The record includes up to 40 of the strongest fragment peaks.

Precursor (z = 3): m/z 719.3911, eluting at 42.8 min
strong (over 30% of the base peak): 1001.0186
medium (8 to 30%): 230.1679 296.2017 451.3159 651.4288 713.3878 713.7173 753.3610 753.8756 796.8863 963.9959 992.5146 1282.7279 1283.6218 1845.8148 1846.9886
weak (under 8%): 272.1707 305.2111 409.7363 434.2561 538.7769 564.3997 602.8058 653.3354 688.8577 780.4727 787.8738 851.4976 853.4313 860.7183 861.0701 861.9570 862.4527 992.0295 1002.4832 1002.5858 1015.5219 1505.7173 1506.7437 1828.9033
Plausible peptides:
* [TMTpro]-ELRDEEQTAESIK[TMTpro] - 99%
Modifications: a TMTpro tag on the N-terminus and a TMTpro tag on K13; Chemical formula: C79[13C]14H156N20[15N]4O33; Theoretical neutral mass: 2155.1618 Da; Residues whose order the peaks leave open: L2-D4
Fragment ions: 305.2111 intact tag, 409.7363 b4++, 434.2561 b1+, 451.3159 y1+, 538.7769 b6++, 564.3997 y2+, 602.8058 b7++, 651.4288 y3+, 653.3354 b8++, 688.8577 b9++, 713.3878 p-H2O+++, 713.7173 p-NH3+++, 753.3610 b10++, 780.4727 y4+, 787.8738 b11-H2O++, 796.8863 b11++, 851.4976 y5+, 853.4313 b12++, 861.9570 y12++, 862.4527 y12++ isotope, 1505.7173 b10+

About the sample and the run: Species in the dataset: Homo sapiens and Bos taurus. Cleaved with trypsin. The mass spectrometer used was Orbitrap Ascend, with HCD as the fragmentation method.